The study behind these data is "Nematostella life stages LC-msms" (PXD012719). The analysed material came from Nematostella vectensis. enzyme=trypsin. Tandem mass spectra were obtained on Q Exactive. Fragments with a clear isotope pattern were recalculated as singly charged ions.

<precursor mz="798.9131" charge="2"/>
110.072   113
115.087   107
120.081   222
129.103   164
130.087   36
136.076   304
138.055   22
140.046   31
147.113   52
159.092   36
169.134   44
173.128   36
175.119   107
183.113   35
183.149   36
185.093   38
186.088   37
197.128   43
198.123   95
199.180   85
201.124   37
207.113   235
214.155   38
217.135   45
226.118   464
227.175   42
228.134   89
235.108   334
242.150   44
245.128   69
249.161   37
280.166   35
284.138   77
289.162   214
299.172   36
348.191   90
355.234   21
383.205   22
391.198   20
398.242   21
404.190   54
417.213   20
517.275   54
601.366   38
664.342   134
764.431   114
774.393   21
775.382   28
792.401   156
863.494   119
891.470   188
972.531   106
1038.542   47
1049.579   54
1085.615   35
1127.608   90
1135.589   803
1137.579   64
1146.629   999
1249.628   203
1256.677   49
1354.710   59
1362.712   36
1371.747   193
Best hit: AYINPFVQFIDGGR
Probability correct: 99%
Also possible: n/a
Modified residues: none; Calculated mass: 1595.8096 Da; Error: +1.3 ppm; Intensity explained: 47%; Bonds covered: 11 of 13; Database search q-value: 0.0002; Measured neutral mass: 1595.812 Da
Peaks accounted for:
110.072   113 n/a
115.087   107 n/a
120.081   222 immonium F
129.103   164 n/a
130.087   36 n/a
136.076   304 immonium Y
138.055   22 n/a
140.046   31 n/a
147.113   52 n/a
159.092   36 n/a
169.134   44 n/a
173.128   36 n/a
175.119   107 y1
183.113   35 n/a
183.149   36 n/a
185.093   38 n/a
186.088   37 n/a
197.128   43 n/a
198.123   95 n/a
199.180   85 n/a
201.124   37 n/a
207.113   235 a2
214.155   38 n/a
217.135   45 internal-PF-CO
226.118   464 n/a
227.175   42 n/a
228.134   89 internal-IN
235.108   334 b2
242.150   44 n/a
245.128   69 internal-PF
249.161   37 n/a
280.166   35 n/a
284.138   77 n/a
289.162   214 y3
299.172   36 n/a
348.191   90 b3
355.234   21 n/a
383.205   22 n/a
391.198   20 internal-YIN
398.242   21 n/a
404.190   54 y4
417.213   20 n/a
517.275   54 y5
601.366   38 n/a
664.342   134 y6
764.431   114 n/a
774.393   21 y7-H2O
775.382   28 y7-NH3
792.401   156 y7
863.494   119 n/a
891.470   188 y8
972.531   106 n/a
1038.542   47 y9
1049.579   54 n/a
1085.615   35 n/a
1127.608   90 n/a
1135.589   803 y10
1137.579   64 n/a
1146.629   999 n/a
1249.628   203 y11
1256.677   49 n/a
1354.710   59 n/a
1362.712   36 y12
1371.747   193 n/a